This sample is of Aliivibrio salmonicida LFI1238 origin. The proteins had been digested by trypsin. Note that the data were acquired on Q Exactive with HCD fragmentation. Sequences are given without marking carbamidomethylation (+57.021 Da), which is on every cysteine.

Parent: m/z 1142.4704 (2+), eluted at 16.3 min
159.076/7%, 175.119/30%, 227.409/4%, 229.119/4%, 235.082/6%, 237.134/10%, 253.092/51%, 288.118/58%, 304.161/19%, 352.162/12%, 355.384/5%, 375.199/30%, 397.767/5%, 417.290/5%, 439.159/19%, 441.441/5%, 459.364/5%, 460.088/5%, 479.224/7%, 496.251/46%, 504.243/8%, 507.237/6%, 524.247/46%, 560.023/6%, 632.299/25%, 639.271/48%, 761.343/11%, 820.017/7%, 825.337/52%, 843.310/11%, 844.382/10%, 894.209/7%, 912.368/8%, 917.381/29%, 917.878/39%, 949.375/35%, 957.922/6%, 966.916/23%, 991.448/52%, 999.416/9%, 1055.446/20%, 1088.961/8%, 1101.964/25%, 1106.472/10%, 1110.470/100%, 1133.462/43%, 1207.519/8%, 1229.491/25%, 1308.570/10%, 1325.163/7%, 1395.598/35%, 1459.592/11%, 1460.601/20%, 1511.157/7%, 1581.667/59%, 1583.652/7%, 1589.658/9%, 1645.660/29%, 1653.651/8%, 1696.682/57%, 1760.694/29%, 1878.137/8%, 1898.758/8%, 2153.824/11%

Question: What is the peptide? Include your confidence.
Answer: TGEVHDGESTTDFM(ox)EQEAER
Reliability: 0.99

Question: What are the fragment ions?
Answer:
159.076: b(2)
175.119: y(1)
229.119: internal EV
237.134: internal VH
253.092: internal HD
288.118: b(3)
304.161: y(2)
352.162: internal VHD
375.199: y(3)
439.159: internal HDGE
496.251: a(5)
504.243: y(4)
524.247: b(5)
632.299: y(5)
639.271: b(6)
761.343: y(6)
825.337: b(8)
844.382: y(7)-CH4SO
912.368: b(9)
917.381: y(16)-CH4SO++
917.878: y(16)-CH4SO++ isotope
949.375: y(16)++
991.448: y(8)-CH4SO
1055.446: y(8)
1106.472: y(9)-CH4SO
1110.470: parent-CH4SO++
1133.462: parent-H2O++
1207.519: y(10)-CH4SO
1229.491: b(12)
1308.570: y(11)-CH4SO
1395.598: y(12)-CH4SO
1459.592: y(12)
1581.667: y(14)-CH4SO
1645.660: y(14)
1696.682: y(15)-CH4SO
1760.694: y(15)